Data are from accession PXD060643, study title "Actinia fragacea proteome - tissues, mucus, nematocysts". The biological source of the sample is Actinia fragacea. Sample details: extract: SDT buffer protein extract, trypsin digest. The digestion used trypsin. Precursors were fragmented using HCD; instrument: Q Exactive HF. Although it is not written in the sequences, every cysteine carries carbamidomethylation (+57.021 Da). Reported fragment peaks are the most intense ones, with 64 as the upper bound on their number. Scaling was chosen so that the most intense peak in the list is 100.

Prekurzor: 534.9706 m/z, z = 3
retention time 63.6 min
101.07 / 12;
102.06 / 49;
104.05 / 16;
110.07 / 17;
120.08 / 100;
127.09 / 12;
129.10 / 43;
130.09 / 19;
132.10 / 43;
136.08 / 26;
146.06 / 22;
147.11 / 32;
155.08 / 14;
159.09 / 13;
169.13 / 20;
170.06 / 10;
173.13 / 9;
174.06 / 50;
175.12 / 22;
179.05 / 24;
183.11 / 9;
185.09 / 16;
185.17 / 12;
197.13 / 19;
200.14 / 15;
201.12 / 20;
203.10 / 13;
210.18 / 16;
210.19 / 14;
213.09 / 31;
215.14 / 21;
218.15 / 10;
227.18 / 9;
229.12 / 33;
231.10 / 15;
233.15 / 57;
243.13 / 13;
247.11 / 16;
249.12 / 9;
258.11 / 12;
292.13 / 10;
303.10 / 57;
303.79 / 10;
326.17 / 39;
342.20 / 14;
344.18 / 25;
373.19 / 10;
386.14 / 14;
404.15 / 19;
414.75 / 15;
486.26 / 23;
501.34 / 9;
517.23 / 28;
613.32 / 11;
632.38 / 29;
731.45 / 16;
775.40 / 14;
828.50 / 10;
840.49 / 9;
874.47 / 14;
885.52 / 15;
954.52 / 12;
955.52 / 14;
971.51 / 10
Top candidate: AKEEIFGPVMQILK
Chance of being right: 0.99
Modified residues: none
Calculated monoisotopic mass: 1601.8851 Da
Precursor error: +3.0 ppm
Bonds covered: 7 of 13
Residues whose order the peaks leave open: A1-K2, E3-F6, Q11-L13
Fragment annotation: imm(Q) at 101.07 | imm(E) at 102.06 | imm(M) at 104.05 | imm(F) at 120.08 | y1-H2O at 129.10 | y1-NH3 at 130.09 | y1 at 147.11 | b2-NH3 at 183.11 | b2 at 200.14 | internal MQI at 373.19 | y7^2 at 414.75 | b9^2 at 486.26 | y4 at 501.34 | y5 at 632.38 | y6 at 731.45 | b7 at 775.40 | y7 at 828.50 | y8 at 885.52 | b9 at 971.51